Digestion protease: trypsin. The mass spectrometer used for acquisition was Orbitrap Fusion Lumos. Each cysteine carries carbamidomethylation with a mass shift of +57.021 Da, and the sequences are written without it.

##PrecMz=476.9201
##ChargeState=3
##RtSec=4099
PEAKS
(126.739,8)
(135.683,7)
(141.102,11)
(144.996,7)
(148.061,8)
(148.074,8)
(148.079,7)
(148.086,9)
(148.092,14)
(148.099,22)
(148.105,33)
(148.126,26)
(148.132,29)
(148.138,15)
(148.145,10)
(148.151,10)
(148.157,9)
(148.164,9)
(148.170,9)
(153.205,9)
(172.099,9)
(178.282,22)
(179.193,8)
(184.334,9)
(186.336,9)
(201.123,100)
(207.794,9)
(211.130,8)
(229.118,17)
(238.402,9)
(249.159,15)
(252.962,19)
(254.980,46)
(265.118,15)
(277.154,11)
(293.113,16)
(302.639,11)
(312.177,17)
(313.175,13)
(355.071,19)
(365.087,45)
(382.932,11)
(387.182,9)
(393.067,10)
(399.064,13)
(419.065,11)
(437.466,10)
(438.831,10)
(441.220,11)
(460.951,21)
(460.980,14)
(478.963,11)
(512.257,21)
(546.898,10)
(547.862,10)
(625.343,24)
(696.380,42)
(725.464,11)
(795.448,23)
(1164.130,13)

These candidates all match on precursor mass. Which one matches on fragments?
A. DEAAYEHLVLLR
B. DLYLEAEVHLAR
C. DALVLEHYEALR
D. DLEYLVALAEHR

D, DLEYLVALAEHR.

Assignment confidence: very high, 99%
What each peak is:
201.123,a2
696.380,y6
625.343,y5
795.448,y7
512.257,y4
312.177,y2
229.118,b2
313.175,y5(2+)
441.220,y3
148.079,y2-NH3(2+)